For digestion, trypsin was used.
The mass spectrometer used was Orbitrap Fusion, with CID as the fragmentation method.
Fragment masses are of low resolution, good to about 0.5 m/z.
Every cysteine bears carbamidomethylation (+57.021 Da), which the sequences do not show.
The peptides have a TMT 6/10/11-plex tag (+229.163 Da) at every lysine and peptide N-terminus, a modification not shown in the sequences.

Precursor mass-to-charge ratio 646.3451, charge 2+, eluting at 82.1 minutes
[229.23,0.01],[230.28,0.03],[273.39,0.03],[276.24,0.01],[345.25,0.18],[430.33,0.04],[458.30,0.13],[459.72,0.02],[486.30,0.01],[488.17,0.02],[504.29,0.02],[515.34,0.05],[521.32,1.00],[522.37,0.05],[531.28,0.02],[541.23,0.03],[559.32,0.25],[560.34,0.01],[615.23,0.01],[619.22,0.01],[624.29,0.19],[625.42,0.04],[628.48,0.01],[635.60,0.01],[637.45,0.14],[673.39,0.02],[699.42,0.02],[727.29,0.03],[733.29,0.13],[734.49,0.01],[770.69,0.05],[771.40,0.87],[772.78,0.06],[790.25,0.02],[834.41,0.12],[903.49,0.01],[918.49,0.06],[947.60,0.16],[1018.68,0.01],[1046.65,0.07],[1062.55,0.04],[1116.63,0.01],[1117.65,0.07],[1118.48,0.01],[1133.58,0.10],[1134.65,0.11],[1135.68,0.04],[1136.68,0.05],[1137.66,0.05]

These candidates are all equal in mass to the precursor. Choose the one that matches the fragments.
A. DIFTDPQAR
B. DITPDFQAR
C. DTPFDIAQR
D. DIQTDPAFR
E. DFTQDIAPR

The answer is B. b and y ions matched to peaks: 7 for A, 11 for B, 4 for C, 5 for D and 4 for E.

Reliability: 99%
Fragment ions: 521.32: y4, 733.29: y6 +PD, 834.41: y7 +T, 947.60: y8 +I, 345.25: b1 +D, 458.30: b2 +I, 559.32: b3 +T, 771.40: b5 +PD, 918.49: b6 +F, 1046.65: b7 +Q, 1117.65: b8 +A, 541.23: b3-18, 430.33: a2, 531.28: a3, 637.45: prec-18^2, 522.37: y4+i, 560.34: b3+i, 734.49: y6+i, 1118.48: b8+i